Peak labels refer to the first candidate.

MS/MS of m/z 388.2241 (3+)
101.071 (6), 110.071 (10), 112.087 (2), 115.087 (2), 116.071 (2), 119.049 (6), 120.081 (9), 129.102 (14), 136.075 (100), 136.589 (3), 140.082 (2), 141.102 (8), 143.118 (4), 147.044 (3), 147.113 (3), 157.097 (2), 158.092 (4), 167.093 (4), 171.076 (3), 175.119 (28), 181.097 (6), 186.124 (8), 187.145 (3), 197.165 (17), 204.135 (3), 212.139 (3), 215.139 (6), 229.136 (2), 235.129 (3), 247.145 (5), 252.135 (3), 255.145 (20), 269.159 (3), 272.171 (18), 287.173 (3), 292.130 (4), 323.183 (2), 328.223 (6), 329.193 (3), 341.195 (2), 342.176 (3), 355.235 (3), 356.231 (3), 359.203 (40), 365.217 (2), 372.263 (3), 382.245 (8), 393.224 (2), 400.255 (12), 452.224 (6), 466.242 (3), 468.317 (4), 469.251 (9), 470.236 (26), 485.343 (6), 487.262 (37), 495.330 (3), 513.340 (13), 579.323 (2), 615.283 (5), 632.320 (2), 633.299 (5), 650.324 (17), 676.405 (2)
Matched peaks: y1 +R (175.12) | y2 +P (272.17) | y2 2+ (136.59) | y3 +S (359.20) | y4 +Q (487.26) | y5 +Y (650.32) | b1 +(+57.02)-K (186.12) | b2 +T (287.17) | b3 +I (400.26) | b4 +I (513.34) | b5 +Y (676.41) | y1-NH3 (158.09) | y2-NH3 (255.15) | y3-H2O (341.20) | y3-NH3 (342.18) | y4-H2O (469.25) | y4-NH3 (470.24) | y4-H2O 2+ (235.13) | y5-H2O (632.32) | y5-NH3 (633.30) | b2-H2O (269.16) | b3-H2O (382.25) | b4-H2O (495.33) | a3 (372.26) | a4 (485.34) | internal TI-CO (187.15) | internal TI (215.14) | internal YQ (292.13) | internal TII (328.22) | immonium Q (101.07) | immonium R-NH3 (112.09) | immonium Y (136.08)
Proposed sequence: (+57.02)-KTIIYQSPR
Reliability: 0.65
Lower-ranked matches: K(+57.02)TIIYQSPR (confidence 0.15)
Too few site-determining ions to place the modification firmly.
From protein: Uncharacterized protein (LOC102148236, A0A9L0RG39) | Location: 362-370 | Neutral mass: 1161.650 Da

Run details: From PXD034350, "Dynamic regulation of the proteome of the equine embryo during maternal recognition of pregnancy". Taxon: Equus caballus. Embryo samples concentrated on 10K Amicon filters, short SDS-PAGE, in-gel reduction, alkylation, LysC and trypsin digestion; nano-LC on a 50 cm C18 EasySpray column coupled to a Q Exactive HF-X, data-dependent acquisition, MaxQuant analysis. Digestion enzyme: trypsin. Fragmentation was carried out by HCD.